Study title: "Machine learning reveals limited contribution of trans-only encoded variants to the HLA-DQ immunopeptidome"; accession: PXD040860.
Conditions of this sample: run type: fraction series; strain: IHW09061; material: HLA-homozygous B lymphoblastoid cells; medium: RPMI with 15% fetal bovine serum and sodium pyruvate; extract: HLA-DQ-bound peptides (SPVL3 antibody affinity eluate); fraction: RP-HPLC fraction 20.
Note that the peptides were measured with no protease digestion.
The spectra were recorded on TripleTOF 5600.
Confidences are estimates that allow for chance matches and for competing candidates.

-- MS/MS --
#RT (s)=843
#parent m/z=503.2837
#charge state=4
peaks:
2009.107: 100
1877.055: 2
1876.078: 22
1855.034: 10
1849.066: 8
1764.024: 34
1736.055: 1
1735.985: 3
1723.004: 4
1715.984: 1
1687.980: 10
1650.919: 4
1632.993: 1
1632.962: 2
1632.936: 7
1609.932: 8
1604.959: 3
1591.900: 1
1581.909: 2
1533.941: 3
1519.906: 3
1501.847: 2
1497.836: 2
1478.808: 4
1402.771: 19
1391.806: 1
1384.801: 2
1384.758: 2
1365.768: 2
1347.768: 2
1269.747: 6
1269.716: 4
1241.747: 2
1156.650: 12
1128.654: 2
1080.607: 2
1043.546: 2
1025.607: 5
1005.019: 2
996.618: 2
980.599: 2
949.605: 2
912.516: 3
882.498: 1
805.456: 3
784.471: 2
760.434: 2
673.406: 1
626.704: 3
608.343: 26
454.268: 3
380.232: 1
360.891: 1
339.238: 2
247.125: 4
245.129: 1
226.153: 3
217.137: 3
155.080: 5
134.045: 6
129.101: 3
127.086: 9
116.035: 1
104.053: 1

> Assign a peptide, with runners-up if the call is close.
1. GPPKLDIRKEEKQIMID (confident, 99%)

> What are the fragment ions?
1764.024 = b15, 608.343 = b6, 1402.771 = y11, 127.086 = a2, 1849.066 = a16, 1632.936 = b14, 134.045 = y1, 155.080 = b2, 247.125 = y2, 454.268 = int PKLD, 1604.959 = a14, 1735.985 = a15, 1519.906 = b13, 1501.847 = b13-H2O, 760.434 = b13++, 1384.758 = y11-H2O, 339.238 = int PKL, 1877.055 = b16, 1391.806 = b12, 380.232 = b4, 104.053 = Imm-M, 882.498 = b15++, 116.035 = y1-H2O

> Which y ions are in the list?
y1, y2 and y11.